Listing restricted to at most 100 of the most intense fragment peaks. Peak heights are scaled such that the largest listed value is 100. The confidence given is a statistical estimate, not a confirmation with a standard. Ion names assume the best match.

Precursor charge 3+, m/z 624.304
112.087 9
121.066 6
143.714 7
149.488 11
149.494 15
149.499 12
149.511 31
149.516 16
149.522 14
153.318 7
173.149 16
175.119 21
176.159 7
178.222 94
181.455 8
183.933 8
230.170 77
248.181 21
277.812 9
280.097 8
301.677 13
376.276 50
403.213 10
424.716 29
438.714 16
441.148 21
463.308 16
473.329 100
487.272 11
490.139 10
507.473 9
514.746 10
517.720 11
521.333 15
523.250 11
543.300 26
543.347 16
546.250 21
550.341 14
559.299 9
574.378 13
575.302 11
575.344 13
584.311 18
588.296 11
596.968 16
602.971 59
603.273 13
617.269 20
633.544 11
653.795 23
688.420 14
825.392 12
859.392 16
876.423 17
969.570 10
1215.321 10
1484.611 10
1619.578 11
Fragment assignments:
ion	m/z
imm. R-NH3	112.087
tag ion	230.170
b3++	301.677
y1	376.276
b5++	438.714
y2	473.329
y3	574.378
p-CH4SO+++	602.971
y4	688.420
b5-NH3	859.392
b5	876.423
Peptide: [TMT6plex]-RSEC[Carbamidomethyl]NM[Oxidation]C[Carbamidomethyl]NTPK[TMT6plex], 99%
Modifications: a TMT 6/10/11-plex tag on the N-terminus, carbamidomethylation on C4, oxidation on M6, carbamidomethylation on C7 and a TMT 6/10/11-plex tag on K11
Molecular formula: C68[13C]8H129N21[15N]2O25S3
Theoretical neutral mass: 1869.8901 Da
Matched intensity: 34%
Bonds covered: 6 of 10
Organism: Mus musculus
Measured neutral mass: 1869.890 Da
Stretches of unproven order: R1-E3, C4-N5, M6-C7

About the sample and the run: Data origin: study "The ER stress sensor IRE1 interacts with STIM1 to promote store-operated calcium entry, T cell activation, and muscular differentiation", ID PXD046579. organism=Mus musculus. Phosphoproteomic comparison of IRE1 knockout mouse embryonic fibroblasts with knockout cells re-expressing HA-tagged IRE1, grown in 25 mM glucose medium. Biological replicates of both genotypes were TMT-labelled, pooled and analysed in a single multiplexed run after phosphopeptide enrichment. Experimental condition: strain: mouse embryonic fibroblasts; material: cells; medium: 25 mM glucose medium; extract: Fe-NTA phosphopeptide enrichment; mixed genotypes: IRE1 knockout and IRE1 knockout with IRE1-HA re-expression. Digestion protease: trypsin. The spectra come from Orbitrap Fusion Lumos, and fragmentation was by HCD.